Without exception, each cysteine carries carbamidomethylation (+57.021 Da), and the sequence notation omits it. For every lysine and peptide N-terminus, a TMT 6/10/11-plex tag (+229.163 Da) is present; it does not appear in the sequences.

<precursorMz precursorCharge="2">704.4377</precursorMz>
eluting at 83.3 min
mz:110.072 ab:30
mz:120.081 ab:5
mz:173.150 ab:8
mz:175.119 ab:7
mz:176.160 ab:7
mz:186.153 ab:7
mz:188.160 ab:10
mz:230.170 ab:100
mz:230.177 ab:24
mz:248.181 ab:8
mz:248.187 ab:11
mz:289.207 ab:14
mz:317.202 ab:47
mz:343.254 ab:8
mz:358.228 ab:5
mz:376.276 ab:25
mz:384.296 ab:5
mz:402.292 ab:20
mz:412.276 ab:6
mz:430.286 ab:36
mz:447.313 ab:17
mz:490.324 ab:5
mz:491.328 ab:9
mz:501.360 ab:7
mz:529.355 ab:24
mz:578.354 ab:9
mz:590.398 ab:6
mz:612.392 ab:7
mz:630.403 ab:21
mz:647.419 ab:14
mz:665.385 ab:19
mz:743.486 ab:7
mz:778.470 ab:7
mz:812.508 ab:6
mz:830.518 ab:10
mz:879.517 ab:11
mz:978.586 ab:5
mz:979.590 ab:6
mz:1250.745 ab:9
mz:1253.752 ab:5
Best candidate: SIVTLSMAK, 99%
Precursor mass error: +2.5 ppm
Intensity explained: 69%
Backbone bonds with an ion: 8 of 8
From protein: HEAT repeat-containing protein 5B (HEATR5B, Q9P2D3)
Position in protein: 1814-1822
Taxon: Homo sapiens
Stretches of unproven order: none
Fragment matches: 230.170 is tag ion; 289.207 is a_1; 317.202 is b_1; 376.276 is y_1; 402.292 is a_2; 412.276 is b_2-H2O; 430.286 is b_2; 447.313 is y_2; 501.360 is a_3; 529.355 is b_3; 578.354 is y_3; 612.392 is b_4-H2O; 630.403 is b_4; 665.385 is y_4; 743.486 is b_5; 778.470 is y_5; 812.508 is b_6-H2O; 830.518 is b_6; 879.517 is y_6; 978.586 is y_7; 979.590 is y_7 iso1

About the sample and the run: The sample material stems from Homo sapiens. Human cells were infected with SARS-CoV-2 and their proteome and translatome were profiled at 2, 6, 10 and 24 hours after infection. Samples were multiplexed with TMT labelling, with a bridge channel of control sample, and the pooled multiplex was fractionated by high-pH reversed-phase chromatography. The sample: run type: fraction series; material: cells; fraction: 8. The proteins had been digested by trypsin. Setup: Q Exactive HF, HCD.